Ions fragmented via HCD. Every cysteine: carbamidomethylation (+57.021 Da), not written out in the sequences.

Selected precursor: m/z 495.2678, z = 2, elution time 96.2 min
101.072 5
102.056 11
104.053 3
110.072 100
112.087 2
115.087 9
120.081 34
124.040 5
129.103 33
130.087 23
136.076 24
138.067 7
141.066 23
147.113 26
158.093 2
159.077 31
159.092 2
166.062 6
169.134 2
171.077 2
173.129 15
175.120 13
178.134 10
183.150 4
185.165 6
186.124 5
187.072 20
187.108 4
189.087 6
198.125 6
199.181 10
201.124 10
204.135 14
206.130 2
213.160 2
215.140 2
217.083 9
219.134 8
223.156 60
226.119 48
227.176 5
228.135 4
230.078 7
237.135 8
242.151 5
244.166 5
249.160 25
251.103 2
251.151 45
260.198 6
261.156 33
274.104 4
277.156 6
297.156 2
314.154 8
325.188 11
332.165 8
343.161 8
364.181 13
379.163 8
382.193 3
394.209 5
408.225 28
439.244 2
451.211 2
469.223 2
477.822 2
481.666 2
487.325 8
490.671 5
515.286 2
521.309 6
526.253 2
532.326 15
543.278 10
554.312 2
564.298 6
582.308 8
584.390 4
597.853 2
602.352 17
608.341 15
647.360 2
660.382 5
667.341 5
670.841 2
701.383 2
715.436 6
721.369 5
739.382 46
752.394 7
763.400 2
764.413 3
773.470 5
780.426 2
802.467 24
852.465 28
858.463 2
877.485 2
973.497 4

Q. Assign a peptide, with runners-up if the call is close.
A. HLMSLFGGK (very strong, 99%)

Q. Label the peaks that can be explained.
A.
m/z 104.053: M immonium
m/z 110.072: H immonium
m/z 120.081: F immonium
m/z 129.103: y(1)-H2O
m/z 130.087: y(1)-NH3
m/z 147.113: y(1)
m/z 173.129: SL-CO internal
m/z 186.124: y(2)-H2O
m/z 187.108: y(2)-NH3
m/z 201.124: SL internal
m/z 204.135: y(2)
m/z 223.156: a(2)
m/z 251.151: b(2)
m/z 261.156: y(3)
m/z 314.154: LMS-H2O internal
m/z 332.165: LMS internal
m/z 364.181: b(3)-H2O
m/z 382.193: b(3)
m/z 408.225: y(4)
m/z 451.211: b(4)-H2O
m/z 469.223: b(4)
m/z 521.309: y(5)
m/z 554.312: a(5)
m/z 564.298: b(5)-H2O
m/z 582.308: b(5)
m/z 608.341: y(6)
m/z 721.369: y(7)-H2O
m/z 739.382: y(7)
m/z 852.465: y(8)

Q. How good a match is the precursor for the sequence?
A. m/z (calc) = 495.2655; error = +4.7 ppm.

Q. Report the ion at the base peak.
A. At m/z 110.072: H immonium, corresponding to the immonium ion of histidine.

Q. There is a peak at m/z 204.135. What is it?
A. That's y(2) at m/z 204.135, in other words the last 2 residues (GK), charge 1+.

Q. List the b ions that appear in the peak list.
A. b2, b3, b4 and b5.